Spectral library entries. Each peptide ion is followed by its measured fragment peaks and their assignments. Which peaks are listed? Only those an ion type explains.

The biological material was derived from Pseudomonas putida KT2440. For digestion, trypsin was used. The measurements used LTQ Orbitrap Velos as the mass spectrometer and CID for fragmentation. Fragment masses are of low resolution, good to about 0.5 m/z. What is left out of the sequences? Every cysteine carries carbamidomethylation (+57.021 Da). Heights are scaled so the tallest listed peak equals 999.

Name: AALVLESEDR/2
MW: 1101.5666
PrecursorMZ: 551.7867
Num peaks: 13
256.2 283 b3
327.3 212 a4
355.2 380 b4
468.4 311 b5
488.2 257 y4-H2O
506.2 555 y4
597.3 166 b6
635.2 579 y5
636.3 230 y5 isotope
748.3 999 y6
749.3 268 y6 isotope
847.3 308 y7
848.4 215 y7 isotope
Estimated confidence: 99%

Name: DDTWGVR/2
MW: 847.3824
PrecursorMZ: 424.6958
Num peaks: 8
175.0 195 y1
231.1 344 b2
274.3 126 y2
331.2 999 y3
500.2 286 b4-H2O or y4-NH3
517.3 811 y4
618.2 554 y5
619.2 171 y5 isotope
Estimated confidence: 99%

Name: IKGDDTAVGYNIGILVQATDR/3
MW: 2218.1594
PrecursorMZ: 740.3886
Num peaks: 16
391.1 276 y3
529.1 362 b5
572.2 338 y5-H2O
590.1 482 y5
624.2 435 b12 2+
689.4 999 y6
690.3 333 y6 isotope
709.5 383 b14 2+
710.4 435 y13 2+
802.4 743 y7
846.1 299 y16 2+
915.4 960 y8
956.5 322 b19-H2O 2+
965.3 371 b19 2+
972.3 625 y9
1134.3 351 b11
Estimated confidence: 99%